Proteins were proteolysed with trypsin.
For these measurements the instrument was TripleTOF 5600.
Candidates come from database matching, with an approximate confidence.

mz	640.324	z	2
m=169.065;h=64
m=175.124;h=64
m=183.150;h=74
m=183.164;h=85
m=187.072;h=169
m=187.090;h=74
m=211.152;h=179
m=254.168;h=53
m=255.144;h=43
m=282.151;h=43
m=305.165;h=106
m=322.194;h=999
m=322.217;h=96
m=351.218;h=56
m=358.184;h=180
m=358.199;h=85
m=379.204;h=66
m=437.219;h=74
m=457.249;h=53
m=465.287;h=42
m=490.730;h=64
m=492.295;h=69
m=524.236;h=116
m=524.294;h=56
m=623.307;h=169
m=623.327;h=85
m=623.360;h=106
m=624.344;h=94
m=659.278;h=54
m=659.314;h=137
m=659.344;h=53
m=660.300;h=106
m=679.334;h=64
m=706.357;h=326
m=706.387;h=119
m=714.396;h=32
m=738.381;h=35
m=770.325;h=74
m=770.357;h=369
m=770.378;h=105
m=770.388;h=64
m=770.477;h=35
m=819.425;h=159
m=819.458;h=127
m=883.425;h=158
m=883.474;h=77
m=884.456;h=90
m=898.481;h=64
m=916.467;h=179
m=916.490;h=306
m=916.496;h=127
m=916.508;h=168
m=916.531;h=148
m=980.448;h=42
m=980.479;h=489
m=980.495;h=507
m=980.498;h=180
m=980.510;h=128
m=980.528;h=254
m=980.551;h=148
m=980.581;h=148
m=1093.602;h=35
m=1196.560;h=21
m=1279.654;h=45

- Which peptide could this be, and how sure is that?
  1. EGLPLM[+15.9949]VSDFR (confidence 99%)

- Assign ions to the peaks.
  169.065 b2-H2O; 175.124 y1; 187.072 b2; 282.151 b3-H2O; 305.165 y2-NH3; 322.194 y2; 358.184 int PLM[+15.9949]; 379.204 b4-H2O; 437.219 y3; 457.249 int PLM[+15.9949]V; 490.730 y8 2+; 492.295 b5-H2O; 524.236 y4; 623.307 y5; 659.314 int PLM[+15.9949]VSD; 706.357 y6-CH4SO; 738.381 b7-H2O; 770.357 y6; 883.425 y7; 916.490 y8-CH4SO; 980.479 y8; 1093.602 y9; 1279.654 prec

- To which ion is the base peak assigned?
  For m/z 322.194, the assignment is y2: the last 2 residues (FR), charge 1+.

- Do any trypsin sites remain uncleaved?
  None.

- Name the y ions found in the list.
  y1, y2, y3, y4, y5, y6, y7, y8 and y9.

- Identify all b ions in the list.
  b2.